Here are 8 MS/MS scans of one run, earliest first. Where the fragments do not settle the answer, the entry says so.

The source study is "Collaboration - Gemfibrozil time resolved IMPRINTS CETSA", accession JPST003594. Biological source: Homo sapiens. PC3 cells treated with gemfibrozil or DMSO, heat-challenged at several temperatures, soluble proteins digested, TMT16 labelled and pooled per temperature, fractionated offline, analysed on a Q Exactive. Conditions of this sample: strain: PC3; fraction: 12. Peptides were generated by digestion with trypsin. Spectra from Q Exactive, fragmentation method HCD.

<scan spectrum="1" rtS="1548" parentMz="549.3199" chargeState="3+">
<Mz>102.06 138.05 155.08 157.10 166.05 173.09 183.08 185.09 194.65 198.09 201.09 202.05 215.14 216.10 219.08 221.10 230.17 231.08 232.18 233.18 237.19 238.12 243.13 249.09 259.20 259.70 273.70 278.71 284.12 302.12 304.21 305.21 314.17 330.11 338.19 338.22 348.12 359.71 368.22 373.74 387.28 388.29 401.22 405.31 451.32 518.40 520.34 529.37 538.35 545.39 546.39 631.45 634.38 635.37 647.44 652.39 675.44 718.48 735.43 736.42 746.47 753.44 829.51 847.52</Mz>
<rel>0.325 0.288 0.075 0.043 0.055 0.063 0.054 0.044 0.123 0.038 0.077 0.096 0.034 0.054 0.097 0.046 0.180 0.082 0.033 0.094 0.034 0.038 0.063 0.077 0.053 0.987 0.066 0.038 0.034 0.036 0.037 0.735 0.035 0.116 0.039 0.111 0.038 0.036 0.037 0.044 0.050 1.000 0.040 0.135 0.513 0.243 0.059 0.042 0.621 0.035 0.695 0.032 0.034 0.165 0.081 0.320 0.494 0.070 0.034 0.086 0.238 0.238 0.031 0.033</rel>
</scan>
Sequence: K[TMTpro]LEAM[Oxidation]TNSK[TMTpro]
Probability correct: 65%
Not ruled out: [TMTpro]-KLEAM[Oxidation]TNSK[TMTpro] (30%)
Explained peaks (best match):
- imm. E, 102.06
- EA-CO internal, 173.09
- EA-H2O internal, 183.08
- TN-H2O internal, 198.09
- EA internal, 201.09
- LE-CO internal, 215.14
- TN internal, 216.10
- AM[Oxidation] internal, 219.08
- M[Oxidation]T-CO internal, 221.10
- M[Oxidation]T-H2O internal, 231.08
- LE internal, 243.13
- M[Oxidation]T internal, 249.09
- b2 2+, 273.70
- whole tag, 305.21
- LEA internal, 314.17
- EAM[Oxidation]-H2O internal, 330.11
- b3 2+, 338.22
- EAM[Oxidation] internal, 348.12
- y4-H2O 2+, 368.22
- b4 2+, 373.74
- a1, 405.31
- y1, 451.32
- a2, 518.40
- y2-H2O, 520.34
- b2-NH3, 529.37
- y2, 538.35
- b2, 546.39
- y3-H2O, 634.38
- y3-NH3, 635.37
- a3, 647.44
- y3, 652.39
- b3, 675.44
- a4, 718.48
- y4-H2O, 735.43
- y4-NH3, 736.42
- b4, 746.47
- y4, 753.44
- b5-CH4SO, 829.51

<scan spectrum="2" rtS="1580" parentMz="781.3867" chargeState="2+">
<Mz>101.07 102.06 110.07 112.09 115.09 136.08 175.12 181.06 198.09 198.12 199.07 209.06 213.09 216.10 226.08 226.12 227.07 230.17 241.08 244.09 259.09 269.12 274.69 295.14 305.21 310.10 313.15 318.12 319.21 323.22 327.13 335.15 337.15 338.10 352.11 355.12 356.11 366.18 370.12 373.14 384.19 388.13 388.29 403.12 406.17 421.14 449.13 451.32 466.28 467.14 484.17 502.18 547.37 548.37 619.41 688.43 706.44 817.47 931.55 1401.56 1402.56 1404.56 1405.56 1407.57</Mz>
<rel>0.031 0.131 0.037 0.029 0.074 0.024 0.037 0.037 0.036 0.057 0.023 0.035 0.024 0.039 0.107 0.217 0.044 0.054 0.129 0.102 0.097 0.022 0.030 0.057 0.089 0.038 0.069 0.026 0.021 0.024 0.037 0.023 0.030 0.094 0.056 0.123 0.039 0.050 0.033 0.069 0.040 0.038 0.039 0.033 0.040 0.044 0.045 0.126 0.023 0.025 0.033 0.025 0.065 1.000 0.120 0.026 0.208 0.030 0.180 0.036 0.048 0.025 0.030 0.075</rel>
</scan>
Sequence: ENEEEPQSAPK[TMTpro]
Probability correct: 99%
Not ruled out: nothing close
Bond coverage: 8 of 10 | Residues the ladder does not order: E1-N2, P6-Q7
Explained peaks:
- imm. Q, 101.07
- a1, 102.06
- PQ-CO internal, 198.12
- a2, 216.10
- b2-H2O, 226.08
- PQ internal, 226.12
- b2-NH3, 227.07
- EE-H2O internal, 241.08
- b2, 244.09
- EE internal, 259.09
- PQS-H2O internal, 295.14
- whole tag, 305.21
- PQS internal, 313.15
- b3-H2O, 355.12
- b3-NH3, 356.11
- EEE-H2O internal, 370.12
- b3, 373.14
- PQSA internal, 384.19
- EEE internal, 388.13
- y1, 451.32
- y6 2+, 466.28
- b4-H2O, 484.17
- b4, 502.18
- y2, 548.37
- y3, 619.41
- y4-H2O, 688.43
- y4, 706.44
- y5-NH3, 817.47
- y6, 931.55

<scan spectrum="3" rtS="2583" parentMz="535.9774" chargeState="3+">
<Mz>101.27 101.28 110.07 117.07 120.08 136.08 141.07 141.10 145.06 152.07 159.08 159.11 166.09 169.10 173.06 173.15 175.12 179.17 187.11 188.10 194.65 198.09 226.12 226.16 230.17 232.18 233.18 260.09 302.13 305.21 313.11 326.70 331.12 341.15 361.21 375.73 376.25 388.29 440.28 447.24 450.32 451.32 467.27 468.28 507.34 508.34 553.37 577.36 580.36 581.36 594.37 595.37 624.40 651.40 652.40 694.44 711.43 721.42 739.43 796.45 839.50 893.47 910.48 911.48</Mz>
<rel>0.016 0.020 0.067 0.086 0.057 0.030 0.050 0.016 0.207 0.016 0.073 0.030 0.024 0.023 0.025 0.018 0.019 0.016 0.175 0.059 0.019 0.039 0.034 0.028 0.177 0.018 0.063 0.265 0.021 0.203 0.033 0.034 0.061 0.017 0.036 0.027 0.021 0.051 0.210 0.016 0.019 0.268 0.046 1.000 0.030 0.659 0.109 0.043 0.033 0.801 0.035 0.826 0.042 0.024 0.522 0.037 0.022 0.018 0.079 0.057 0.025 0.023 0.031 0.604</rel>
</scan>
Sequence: [TMTpro]-YLASGDRSK[TMTpro] picked at isotope +1
Probability correct: 90%
Not ruled out: nothing close
Bond coverage: 7 of 8 | Residues the ladder does not order: R7-S8
Explained peaks:
- SG-CO internal, 117.07
- imm. Y, 136.08
- AS-H2O internal, 141.07
- SG internal, 145.06
- AS internal, 159.08
- GD internal, 173.06
- y1 2+, 226.16
- SGD internal, 260.09
- whole tag, 305.21
- ASGD internal, 331.12
- a1, 440.28
- y1, 451.32
- b1, 468.28
- a2, 553.37
- b2, 581.36
- a3, 624.40
- b3, 652.40
- a4, 711.43
- b4-H2O, 721.42
- b4, 739.43
- b5, 796.45
- b6-H2O, 893.47
- b6, 911.48

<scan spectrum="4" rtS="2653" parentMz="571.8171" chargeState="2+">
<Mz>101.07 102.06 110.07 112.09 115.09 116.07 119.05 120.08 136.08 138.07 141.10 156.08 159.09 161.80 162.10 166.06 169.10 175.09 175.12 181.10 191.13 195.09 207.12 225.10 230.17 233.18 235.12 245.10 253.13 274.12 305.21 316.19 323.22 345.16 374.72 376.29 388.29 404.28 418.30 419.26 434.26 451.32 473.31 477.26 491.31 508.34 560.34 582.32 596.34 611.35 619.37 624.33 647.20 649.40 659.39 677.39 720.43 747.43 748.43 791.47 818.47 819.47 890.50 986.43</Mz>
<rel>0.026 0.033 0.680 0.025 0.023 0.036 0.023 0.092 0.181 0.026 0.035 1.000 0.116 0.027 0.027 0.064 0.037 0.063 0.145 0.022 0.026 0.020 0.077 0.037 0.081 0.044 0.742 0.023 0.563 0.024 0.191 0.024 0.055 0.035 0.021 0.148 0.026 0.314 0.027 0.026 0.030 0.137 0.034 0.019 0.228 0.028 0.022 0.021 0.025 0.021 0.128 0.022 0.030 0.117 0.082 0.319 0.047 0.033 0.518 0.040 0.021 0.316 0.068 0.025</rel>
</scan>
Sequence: [TMTpro]-VSWAAAPH
Probability correct: 99%
Not ruled out: nothing close
Bond coverage: 7 of 7 | Residues the ladder does not order: none
Explained peaks:
- imm. H, 110.07
- y1-H2O, 138.07
- AP-CO internal, 141.10
- y1, 156.08
- imm. W, 159.09
- AP internal, 169.10
- y2-H2O, 235.12
- y2, 253.13
- SW internal, 274.12
- whole tag, 305.21
- SWA internal, 345.16
- a1, 376.29
- b1, 404.28
- b2-H2O, 473.31
- b2, 491.31
- a3, 649.40
- b3-H2O, 659.39
- b3, 677.39
- a4, 720.43
- b4, 748.43
- a5, 791.47
- b5, 819.47
- b6, 890.50

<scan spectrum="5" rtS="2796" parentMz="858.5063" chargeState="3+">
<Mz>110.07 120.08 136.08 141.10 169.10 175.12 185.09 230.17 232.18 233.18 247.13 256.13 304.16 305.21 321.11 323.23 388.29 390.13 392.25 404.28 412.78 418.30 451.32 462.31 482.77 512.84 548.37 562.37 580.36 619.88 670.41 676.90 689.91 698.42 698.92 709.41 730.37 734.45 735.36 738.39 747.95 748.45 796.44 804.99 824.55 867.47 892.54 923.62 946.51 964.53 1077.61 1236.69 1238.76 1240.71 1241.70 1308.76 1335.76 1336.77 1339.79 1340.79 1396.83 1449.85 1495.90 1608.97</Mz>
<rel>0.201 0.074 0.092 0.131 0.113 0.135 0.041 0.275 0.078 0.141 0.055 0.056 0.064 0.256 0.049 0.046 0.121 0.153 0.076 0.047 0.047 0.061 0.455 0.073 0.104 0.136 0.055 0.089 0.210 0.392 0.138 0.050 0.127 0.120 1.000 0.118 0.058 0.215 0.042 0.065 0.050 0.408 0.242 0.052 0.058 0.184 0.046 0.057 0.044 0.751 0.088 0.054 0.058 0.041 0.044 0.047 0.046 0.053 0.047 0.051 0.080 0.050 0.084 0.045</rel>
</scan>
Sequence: [TMTpro]-SK[TMTpro]VTVDTGVIPASEEK[TMTpro] picked at isotope +1
Probability correct: 99%
Not ruled out: nothing close
Bond coverage: 15 of 15 | Residues the ladder does not order: none
Explained peaks:
- PA-CO internal, 141.10
- PA internal, 169.10
- PAS internal, 256.13
- whole tag, 305.21
- b1, 392.25
- b2 2+, 412.78
- y1, 451.32
- b3 2+, 462.31
- y6 2+, 482.77
- b4 2+, 512.84
- b5 2+, 562.37
- y2, 580.36
- b6 2+, 619.88
- b7 2+, 670.41
- b8-H2O 2+, 689.91
- b8 2+, 698.92
- y3, 709.41
- b9 2+, 748.45
- y4, 796.44
- b10 2+, 804.99
- b2, 824.55
- y5, 867.47
- b3, 923.62
- y6-H2O, 946.51
- y6, 964.53
- y7, 1077.61
- b6, 1238.76
- b8, 1396.83
- b9, 1495.90
- b10, 1608.97

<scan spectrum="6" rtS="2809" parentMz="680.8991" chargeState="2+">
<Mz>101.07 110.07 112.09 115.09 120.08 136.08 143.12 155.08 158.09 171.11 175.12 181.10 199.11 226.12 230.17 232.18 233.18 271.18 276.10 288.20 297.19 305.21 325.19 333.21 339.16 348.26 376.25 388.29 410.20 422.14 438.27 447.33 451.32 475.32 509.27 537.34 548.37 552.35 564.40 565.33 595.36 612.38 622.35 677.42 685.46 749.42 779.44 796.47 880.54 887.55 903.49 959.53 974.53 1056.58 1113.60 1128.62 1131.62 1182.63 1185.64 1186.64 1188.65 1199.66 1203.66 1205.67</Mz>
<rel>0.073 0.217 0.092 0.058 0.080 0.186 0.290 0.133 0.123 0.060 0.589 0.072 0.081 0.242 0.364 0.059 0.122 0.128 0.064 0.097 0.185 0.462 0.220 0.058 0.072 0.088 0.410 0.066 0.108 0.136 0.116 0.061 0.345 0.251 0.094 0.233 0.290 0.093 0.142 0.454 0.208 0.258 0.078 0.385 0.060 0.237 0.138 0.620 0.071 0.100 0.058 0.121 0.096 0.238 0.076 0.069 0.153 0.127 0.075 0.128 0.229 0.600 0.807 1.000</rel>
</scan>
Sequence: [TMTpro]-PYPSPGAVLR
Probability correct: 99%
Not ruled out: nothing close
Bond coverage: 7 of 9 | Residues the ladder does not order: P3-S4, P5-G6
Explained peaks:
- imm. R-NH3, 112.09
- imm. Y, 136.08
- y1-NH3, 158.09
- y1, 175.12
- PGA internal, 226.12
- y2-NH3, 271.18
- y2, 288.20
- whole tag, 305.21
- PGAV internal, 325.19
- PSPG internal, 339.16
- PSPGA internal, 410.20
- PGAVL internal, 438.27
- PSPGAV internal, 509.27
- a2, 537.34
- b2, 565.33
- y6-NH3, 595.36
- y6, 612.38
- b4, 749.42
- y8-NH3, 779.44
- y8, 796.47
- b6, 903.49
- y9, 959.53
- b7, 974.53

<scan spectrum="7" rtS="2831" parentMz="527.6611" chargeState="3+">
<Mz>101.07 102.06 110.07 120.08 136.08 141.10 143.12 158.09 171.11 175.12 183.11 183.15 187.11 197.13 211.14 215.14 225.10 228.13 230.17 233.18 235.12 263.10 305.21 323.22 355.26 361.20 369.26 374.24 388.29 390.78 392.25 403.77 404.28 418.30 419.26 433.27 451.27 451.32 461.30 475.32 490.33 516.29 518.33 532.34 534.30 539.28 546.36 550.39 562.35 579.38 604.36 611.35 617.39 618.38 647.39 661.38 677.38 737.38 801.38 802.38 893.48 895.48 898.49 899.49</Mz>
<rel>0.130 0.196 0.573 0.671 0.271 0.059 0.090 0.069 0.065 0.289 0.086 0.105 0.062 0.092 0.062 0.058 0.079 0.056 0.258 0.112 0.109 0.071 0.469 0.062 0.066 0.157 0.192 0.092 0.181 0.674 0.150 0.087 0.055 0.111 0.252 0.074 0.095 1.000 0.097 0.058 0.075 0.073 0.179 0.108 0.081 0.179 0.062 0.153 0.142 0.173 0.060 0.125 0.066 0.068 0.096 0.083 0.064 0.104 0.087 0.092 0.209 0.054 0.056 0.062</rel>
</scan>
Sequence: LPHSVLLEIQK[TMTpro]
Probability correct: 99%
Not ruled out: nothing close
Bond coverage: 6 of 10 | Residues the ladder does not order: L1-P2, S4-V5, L7-I9
Explained peaks:
- imm. Q, 101.07
- imm. E, 102.06
- imm. H, 110.07
- a2, 183.15
- b2, 211.14
- whole tag, 305.21
- y1, 451.32
- b5-H2O, 516.29
- b5, 534.30
- y2-NH3, 562.35
- y2, 579.38
- y8 2+, 617.39
- b6, 647.39

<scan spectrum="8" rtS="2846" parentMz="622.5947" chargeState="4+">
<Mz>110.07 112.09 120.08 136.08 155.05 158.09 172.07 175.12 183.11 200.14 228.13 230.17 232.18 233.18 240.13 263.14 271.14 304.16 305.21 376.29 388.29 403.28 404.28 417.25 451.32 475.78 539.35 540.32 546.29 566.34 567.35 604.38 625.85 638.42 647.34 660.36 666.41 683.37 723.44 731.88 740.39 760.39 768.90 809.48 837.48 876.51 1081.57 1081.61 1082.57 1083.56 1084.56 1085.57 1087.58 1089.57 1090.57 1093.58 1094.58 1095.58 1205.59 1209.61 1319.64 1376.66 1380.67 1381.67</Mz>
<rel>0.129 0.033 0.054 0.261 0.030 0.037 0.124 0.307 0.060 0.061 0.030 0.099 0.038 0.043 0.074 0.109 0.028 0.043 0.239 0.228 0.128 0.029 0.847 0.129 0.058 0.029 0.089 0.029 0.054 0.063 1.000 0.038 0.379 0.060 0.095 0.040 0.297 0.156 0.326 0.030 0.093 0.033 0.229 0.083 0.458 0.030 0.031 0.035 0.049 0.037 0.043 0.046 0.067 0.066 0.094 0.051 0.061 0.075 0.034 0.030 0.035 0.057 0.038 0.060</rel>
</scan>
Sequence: [TMTpro]-VYVGNLGNN[Deamidated]GNK[TMTpro]TELER picked at isotope +1
Probability correct: 90%
Not ruled out: nothing close
Bond coverage: 15 of 16 | Residues the ladder does not order: G10-N11
Explained peaks:
- imm. R-NH3, 112.09
- imm. Y, 136.08
- y1-NH3, 158.09
- GN internal, 172.07
- y1, 175.12
- NL-CO internal, 200.14
- NL internal, 228.13
- YV internal, 263.14
- VGN internal, 271.14
- y2, 304.16
- whole tag, 305.21
- a1, 376.29
- b1, 404.28
- y3, 417.25
- a2, 539.35
- y6 2+, 540.32
- y4, 546.29
- b2, 567.35
- y8 2+, 625.85
- a3, 638.42
- y5, 647.34
- b3, 666.41
- y9 2+, 683.37
- b4, 723.44
- y10-NH3 2+, 731.88
- y10 2+, 740.39
- y11-NH3 2+, 760.39
- y11 2+, 768.90
- a5, 809.48
- b5, 837.48